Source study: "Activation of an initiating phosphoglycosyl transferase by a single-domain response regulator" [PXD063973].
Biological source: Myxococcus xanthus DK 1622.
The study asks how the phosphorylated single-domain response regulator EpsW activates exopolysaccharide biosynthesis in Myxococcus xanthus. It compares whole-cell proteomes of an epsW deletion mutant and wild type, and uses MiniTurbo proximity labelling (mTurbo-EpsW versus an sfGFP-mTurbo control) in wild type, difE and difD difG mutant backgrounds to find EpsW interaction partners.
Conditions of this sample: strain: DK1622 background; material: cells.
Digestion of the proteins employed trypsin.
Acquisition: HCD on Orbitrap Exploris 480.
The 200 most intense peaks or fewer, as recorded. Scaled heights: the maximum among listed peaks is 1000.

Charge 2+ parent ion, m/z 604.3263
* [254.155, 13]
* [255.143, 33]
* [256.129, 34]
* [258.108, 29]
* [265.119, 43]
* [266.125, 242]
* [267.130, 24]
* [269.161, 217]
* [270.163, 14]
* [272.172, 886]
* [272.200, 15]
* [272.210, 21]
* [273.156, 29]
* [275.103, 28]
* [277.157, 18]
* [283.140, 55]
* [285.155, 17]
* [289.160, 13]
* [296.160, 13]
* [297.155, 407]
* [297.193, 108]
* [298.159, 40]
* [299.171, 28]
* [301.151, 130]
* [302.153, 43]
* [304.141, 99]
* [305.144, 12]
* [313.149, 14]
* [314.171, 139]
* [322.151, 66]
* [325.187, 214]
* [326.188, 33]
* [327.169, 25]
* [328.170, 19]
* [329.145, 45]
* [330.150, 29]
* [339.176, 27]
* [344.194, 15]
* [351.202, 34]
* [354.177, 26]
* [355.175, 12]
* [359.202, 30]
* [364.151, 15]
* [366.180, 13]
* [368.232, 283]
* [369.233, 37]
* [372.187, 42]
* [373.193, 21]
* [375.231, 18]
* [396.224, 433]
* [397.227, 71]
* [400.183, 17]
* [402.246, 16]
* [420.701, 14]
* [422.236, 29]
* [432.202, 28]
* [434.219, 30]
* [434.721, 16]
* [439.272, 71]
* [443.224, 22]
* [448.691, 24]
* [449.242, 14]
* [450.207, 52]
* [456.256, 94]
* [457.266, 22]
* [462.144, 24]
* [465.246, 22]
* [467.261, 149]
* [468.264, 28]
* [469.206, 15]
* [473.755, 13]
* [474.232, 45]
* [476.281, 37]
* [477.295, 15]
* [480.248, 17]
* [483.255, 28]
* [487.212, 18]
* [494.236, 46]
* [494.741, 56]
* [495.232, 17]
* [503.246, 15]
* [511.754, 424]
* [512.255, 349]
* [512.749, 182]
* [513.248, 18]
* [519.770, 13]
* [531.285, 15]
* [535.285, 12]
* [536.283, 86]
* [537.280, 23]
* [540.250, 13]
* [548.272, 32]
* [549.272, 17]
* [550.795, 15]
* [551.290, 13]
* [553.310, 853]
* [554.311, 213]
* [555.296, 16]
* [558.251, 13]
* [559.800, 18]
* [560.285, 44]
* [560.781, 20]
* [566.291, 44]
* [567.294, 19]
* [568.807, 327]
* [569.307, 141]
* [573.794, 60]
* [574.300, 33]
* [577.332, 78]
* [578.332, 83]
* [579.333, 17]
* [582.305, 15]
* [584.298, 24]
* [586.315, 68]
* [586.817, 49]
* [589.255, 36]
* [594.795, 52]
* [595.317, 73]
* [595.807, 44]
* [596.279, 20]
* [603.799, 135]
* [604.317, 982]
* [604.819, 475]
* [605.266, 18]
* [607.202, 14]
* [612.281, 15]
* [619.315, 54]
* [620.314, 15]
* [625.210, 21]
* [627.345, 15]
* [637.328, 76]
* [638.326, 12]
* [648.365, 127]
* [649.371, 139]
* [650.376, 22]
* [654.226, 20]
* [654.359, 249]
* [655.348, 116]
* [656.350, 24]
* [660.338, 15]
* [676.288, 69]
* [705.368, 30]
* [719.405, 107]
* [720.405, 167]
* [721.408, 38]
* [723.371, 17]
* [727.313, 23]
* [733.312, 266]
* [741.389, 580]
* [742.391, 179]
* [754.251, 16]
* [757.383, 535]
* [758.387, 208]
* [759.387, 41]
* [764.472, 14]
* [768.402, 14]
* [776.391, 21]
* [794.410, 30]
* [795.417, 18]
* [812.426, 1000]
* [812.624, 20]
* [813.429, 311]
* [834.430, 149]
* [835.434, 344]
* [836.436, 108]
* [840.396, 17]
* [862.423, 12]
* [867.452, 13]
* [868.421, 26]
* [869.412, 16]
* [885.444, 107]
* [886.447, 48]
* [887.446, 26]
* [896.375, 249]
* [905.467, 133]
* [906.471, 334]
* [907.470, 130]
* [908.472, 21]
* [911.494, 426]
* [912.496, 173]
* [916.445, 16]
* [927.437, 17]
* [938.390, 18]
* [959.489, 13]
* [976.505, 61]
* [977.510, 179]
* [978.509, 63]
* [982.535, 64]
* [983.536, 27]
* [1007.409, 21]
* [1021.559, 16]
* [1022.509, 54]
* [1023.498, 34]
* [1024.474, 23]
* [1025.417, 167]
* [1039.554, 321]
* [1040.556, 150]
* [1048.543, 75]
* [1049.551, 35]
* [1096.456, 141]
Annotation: 812.426 y8, 553.310 y5, 741.389 y7, 396.224 b5, 911.494 y9, 297.155 b4, 568.807 y12(2+), 1039.554 y11, 813.429 y8+i, 368.232 a5, 654.359 y6, 269.161 a4, 325.187 PGAV internal, 554.311 y5+i, 742.391 y7+i, 912.496 y9+i, 1040.556 y11+i, 467.261 b6, 569.307 y12(2+)+i, 456.256 y4, 536.283 b7-18, 637.328 b8-18, 595.317 p-18(2+), 397.227 b5+i, 982.535 y10, 595.807 p-17(2+), 298.159 b4+i, 369.233 a5+i, 326.188 PGAV internal+i, 359.202 y3, 794.410 y8-18, 299.171 GAVA internal, 468.264 b6+i, 483.255 y10-17(2+), 983.536 y10+i, 795.417 y8-18+i, 559.800 y12-18(2+), 270.163 a4+i, 296.160 TPP internal, 638.326 b8-18+i
Best match: APGAVASTPPPSR (very strong, 99%)
Modified residues: none
Chemical formula: C52H86N16O17
Monoisotopic mass: 1206.6357 Da
Precursor error: +2.0 ppm
Share of listed intensity explained: 40%
Residues whose order the peaks leave open: P11-R13
Probable second peptide in the scan: SAAAADAATTTVR, charge 2, m/z 603.31; its peaks: 301.151 b4, 372.187 b5, 476.281 y4, 487.212 b6, 558.251 b7, 577.332 y5, 648.365 y6, 719.405 y7, 834.430 y8, 905.467 y9, 976.505 y10